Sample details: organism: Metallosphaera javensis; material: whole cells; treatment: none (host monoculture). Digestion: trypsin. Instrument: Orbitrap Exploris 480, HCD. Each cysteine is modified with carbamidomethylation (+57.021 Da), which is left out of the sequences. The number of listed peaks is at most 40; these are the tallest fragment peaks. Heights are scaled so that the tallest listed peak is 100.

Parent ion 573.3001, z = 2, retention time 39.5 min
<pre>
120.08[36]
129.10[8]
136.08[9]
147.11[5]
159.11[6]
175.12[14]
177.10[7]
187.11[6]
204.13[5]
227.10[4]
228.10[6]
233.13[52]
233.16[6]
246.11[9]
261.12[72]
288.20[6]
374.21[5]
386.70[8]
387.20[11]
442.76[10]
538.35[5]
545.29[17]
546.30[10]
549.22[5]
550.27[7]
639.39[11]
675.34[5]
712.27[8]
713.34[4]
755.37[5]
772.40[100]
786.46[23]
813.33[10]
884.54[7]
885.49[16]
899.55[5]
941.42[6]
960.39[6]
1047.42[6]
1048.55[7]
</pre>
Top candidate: PYIPEISGNR [99%]
Modified residues: none | Elemental formula: C51H80N14O16 | Theoretical neutral mass: 1144.5877 Da | Precursor error: -1.8 ppm | Backbone bonds with an ion: 6 of 9 | Specificity: one end was not made by the enzyme
What each peak is:
<pre>
120.08[36] = ?
129.10[8] = ?
136.08[9] = imm Y
147.11[5] = ?
159.11[6] = ?
175.12[14] = y1
177.10[7] = ?
187.11[6] = ?
204.13[5] = ?
227.10[4] = internal-PE
228.10[6] = ?
233.13[52] = a2
233.16[6] = ?
246.11[9] = ?
261.12[72] = b2
288.20[6] = ?
374.21[5] = b3
386.70[8] = y7++
387.20[11] = ?
442.76[10] = ?
538.35[5] = ?
545.29[17] = ?
546.30[10] = y5
549.22[5] = ?
550.27[7] = ?
639.39[11] = ?
675.34[5] = y6
712.27[8] = ?
713.34[4] = ?
755.37[5] = y7-NH3
772.40[100] = y7
786.46[23] = ?
813.33[10] = ?
884.54[7] = ?
885.49[16] = y8
899.55[5] = ?
941.42[6] = ?
960.39[6] = ?
1047.42[6] = ?
1048.55[7] = y9
</pre>